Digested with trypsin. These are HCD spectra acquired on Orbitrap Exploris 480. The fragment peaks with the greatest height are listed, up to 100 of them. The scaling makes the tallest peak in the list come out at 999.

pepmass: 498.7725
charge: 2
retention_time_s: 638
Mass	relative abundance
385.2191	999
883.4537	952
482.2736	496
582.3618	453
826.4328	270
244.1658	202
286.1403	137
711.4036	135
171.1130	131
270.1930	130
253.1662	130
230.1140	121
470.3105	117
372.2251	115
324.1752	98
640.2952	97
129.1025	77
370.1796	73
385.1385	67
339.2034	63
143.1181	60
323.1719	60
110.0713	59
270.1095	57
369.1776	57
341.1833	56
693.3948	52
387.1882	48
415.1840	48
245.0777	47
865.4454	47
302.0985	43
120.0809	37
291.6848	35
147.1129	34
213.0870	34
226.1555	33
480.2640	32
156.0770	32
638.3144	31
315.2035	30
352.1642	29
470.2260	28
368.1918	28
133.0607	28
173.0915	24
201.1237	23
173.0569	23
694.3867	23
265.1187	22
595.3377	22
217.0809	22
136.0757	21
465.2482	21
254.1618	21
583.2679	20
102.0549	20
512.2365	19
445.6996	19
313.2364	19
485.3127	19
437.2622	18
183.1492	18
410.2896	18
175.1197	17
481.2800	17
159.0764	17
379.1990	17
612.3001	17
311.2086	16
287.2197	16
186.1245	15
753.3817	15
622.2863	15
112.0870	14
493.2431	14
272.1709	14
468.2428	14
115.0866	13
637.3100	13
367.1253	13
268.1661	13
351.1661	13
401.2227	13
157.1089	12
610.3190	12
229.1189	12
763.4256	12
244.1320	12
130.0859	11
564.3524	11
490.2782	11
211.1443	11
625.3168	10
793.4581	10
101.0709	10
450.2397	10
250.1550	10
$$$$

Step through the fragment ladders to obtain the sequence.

Neutral mass 995.530 Da (precursor m/z 498.7725, 2+).

y ladder as read from the C-terminus, with water plus a proton (19.018) as the base:
y1 147.1129: +128.0951 = K
y2 244.1658: +97.0529 = P
y3 315.2035: +71.0377 = A
y4 372.2251: +57.0216 = G
y5 485.3127: +113.0876 = L/I
y6 582.3618: +97.0491 = P
y7 711.4036: +129.0418 = E
y8 826.4328: +115.0292 = D
y9 883.4537: +57.0209 = G
Final y -> MH+: 113.08 = L/I

Take a proton (1.007) as the start and read the b series from the N-terminus:
b2 171.1130: +170.1057 = a mass that would fit A + V, or G + L/I
b3 286.1403: +115.0273 = D
b4 415.1840: +129.0437 = E
b5 512.2365: +97.0525 = P
b6 625.3168: +113.0803 = L/I
b? 753.3817: +128.0649 = a mass that would fit Q, or A + G
Step from the last b ion to MH+ less water: 225.15 = a mass that would fit K + P

The peptide that matches is IGDEPIGAPK, with a calculated mass of 995.529 Da. The ladders do not distinguish L from I.

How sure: secure
What each peak is: 102.0549 Imm-E; 129.1025 y1-H2O; 130.0859 y1-NH3; 143.1181 a2; 147.1129 y1; 171.1130 b2; 173.0569 GD internal; 183.1492 PI-CO internal; 211.1443 PI internal; 217.0809 DE-CO internal; 226.1555 y2-H2O; 244.1658 y2; 245.0777 DE internal; 268.1661 PIG internal; 286.1403 b3; 291.6848 y6 2+; 302.0985 GDE internal; 315.2035 y3; 339.2034 PIGA internal; 372.2251 y4; 387.1882 a4; 415.1840 b4; 485.3127 y5; 512.2365 b5; 582.3618 y6; 625.3168 b6; 693.3948 y7-H2O; 711.4036 y7; 753.3817 b8; 826.4328 y8; 865.4454 y9-H2O; 883.4537 y9